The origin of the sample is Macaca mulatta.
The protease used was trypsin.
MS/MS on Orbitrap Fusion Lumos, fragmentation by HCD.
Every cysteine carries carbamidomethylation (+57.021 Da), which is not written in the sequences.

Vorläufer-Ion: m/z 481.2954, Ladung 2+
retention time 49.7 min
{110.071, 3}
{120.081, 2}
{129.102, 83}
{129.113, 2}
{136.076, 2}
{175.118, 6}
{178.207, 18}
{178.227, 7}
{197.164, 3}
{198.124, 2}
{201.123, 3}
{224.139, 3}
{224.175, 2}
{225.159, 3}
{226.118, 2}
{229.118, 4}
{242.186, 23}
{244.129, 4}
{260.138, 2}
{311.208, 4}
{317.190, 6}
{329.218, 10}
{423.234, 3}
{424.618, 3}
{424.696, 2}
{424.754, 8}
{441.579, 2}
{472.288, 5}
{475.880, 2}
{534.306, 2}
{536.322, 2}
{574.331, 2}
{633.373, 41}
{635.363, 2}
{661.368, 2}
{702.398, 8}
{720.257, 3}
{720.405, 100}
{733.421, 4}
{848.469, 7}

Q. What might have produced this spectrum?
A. LKSPITFR
ID confidence: high
Runners-up: none

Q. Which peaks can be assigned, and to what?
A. {"120.081": "immonium F", "129.113": "immonium R", "175.118": "y1", "224.175": "b2-H2O", "225.159": "b2-NH3", "242.186": "b2", "311.208": "b3-H2O", "317.190": "y5(2+)", "329.218": "b3", "423.234": "y3", "424.754": "y7(2+)", "472.288": "precursor-H2O(2+)", "536.322": "y4", "633.373": "y5", "702.398": "y6-H2O", "720.405": "y6"}